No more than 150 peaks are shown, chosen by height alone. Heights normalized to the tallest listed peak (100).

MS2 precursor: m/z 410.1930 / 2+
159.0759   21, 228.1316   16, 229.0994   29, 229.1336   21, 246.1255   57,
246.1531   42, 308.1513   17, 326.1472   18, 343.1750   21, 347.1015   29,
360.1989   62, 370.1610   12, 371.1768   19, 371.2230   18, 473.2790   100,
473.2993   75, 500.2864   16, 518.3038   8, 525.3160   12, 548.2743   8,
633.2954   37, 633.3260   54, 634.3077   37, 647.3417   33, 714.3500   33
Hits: {"DAC(+57.02)LNAR": "65%"}
Neutral mass: 818.371 Da
Interpreted peaks: [(246.1531, "y2"), (360.1989, "y3"), (473.2790, "y4"), (633.3260, "y5"), (347.1015, "b3"), (229.1336, "y2-NH3"), (343.1750, "y3-NH3"), (159.0759, "a2"), (228.1316, "LN internal")]

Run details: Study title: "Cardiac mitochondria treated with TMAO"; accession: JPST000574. organism=Mus musculus. The study asks whether trimethylamine N-oxide (TMAO), elevated when brown adipose tissue fails in heart failure, impairs cardiac mitochondria. Cardiac mitochondrial fractions from wild-type mice infused with TMAO or PBS were separated by SDS-PAGE; each lane was cut into 7 gel sections and each section digested and injected in duplicate. Recorded for this sample: run type: fraction series; material: cardiac mitochondria; extract: SDS-PAGE in-gel tryptic digest. The peptides come from proteins digested with trypsin. MS/MS acquired on TripleTOF 5600.